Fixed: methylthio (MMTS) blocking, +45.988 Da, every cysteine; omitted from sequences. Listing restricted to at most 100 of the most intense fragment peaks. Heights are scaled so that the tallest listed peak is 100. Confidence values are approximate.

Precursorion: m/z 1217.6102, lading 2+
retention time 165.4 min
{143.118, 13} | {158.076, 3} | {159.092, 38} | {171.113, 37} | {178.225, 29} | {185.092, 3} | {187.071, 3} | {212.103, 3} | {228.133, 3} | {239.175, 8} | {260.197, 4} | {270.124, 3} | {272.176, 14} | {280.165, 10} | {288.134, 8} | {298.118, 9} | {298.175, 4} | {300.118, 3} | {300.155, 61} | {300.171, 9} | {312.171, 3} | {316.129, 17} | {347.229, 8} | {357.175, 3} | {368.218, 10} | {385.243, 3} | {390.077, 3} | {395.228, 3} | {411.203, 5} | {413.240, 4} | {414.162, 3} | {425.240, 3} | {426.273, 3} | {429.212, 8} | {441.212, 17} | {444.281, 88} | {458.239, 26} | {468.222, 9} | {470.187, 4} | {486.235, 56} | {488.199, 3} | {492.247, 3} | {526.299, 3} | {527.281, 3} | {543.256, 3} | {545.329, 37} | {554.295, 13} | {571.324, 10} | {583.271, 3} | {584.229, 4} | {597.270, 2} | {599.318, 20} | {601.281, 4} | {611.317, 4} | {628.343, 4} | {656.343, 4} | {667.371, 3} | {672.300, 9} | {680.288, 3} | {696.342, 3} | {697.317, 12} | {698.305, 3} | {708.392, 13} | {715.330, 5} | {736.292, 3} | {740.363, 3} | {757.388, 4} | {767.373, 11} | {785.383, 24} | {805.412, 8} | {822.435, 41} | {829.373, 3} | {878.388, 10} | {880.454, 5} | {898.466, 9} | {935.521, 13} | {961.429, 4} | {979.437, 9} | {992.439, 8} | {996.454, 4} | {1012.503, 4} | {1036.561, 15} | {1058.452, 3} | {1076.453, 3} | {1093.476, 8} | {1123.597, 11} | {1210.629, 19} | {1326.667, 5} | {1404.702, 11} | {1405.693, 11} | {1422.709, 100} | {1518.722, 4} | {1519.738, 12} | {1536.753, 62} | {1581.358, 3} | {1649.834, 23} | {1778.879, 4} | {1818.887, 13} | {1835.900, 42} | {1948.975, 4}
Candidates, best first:
1. GLEWIGEINPDSSTINYTPSLK (prob. 99%)
Modifications: none
Theoretical neutral mass: 2433.2064 Da
Intensity explained: 81%
Cleavages seen: 18 of 21
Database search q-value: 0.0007
Neutral mass: 2433.206 Da
Order not shown by the fragments: G1-L2, P10-D11, L21-K22
Identified fragments: {"143.118": "a_2", "159.092": "imm(W)", "171.113": "b_2", "185.092": "internal PS", "187.071": "internal GE", "212.103": "internal NP", "228.133": "internal IN", "260.197": "y_2", "272.176": "internal WI-CO", "280.165": "internal PSL-H2O", "288.134": "internal EW-CO", "298.118": "internal EW-H2O", "298.175": "internal PSL", "300.118": "internal PDS", "300.155": "b_3", "300.171": "internal WI", "316.129": "internal EW", "347.229": "y_3", "357.175": "internal EIN", "411.203": "internal LEW-H2O", "413.240": "internal IGEI", "414.162": "internal NPDS", "426.273": "y_4-H2O", "429.212": "internal LEW", "444.281": "y_4", "458.239": "a_4", "468.222": "b_4-H2O", "486.235": "b_4", "488.199": "internal PDSST", "492.247": "internal TINY", "545.329": "y_5", "571.324": "a_5", "599.318": "b_5", "601.281": "internal PDSSTI", "628.343": "a_6", "656.343": "b_6", "708.392": "y_6", "757.388": "a_7", "767.373": "b_7-H2O", "785.383": "b_7", "805.412": "y_7-NH3", "822.435": "y_7", "880.454": "b_8-H2O", "898.466": "b_8", "935.521": "y_8", "1012.503": "b_9", "1036.561": "y_9", "1123.597": "y_10", "1210.629": "y_11", "1404.702": "y_13-H2O", "1405.693": "y_13-NH3", "1422.709": "y_13", "1519.738": "y_14-NH3", "1536.753": "y_14", "1649.834": "y_15", "1778.879": "y_16", "1818.887": "y_17-NH3", "1835.900": "y_17", "1948.975": "y_18"}

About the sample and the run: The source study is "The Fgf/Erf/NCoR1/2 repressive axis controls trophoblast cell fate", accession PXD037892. Species: Mus musculus. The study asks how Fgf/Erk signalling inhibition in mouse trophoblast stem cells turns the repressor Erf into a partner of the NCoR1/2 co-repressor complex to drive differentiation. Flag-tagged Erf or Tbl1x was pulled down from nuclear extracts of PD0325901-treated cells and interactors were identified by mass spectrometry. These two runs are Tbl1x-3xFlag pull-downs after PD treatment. The sample: strain: TSGFP trophoblast stem cell line; material: trophoblast stem cells; genotype: Tbl1x-3xFlag overexpression; treatment: PD0325901; dose: 3 µM; extract: anti-FLAG co-immunoprecipitation of nuclear extract, on-bead digest; method: Orbitrap Fusion Lumos. Peptides were generated by digestion with trypsin. Fragmented by HCD.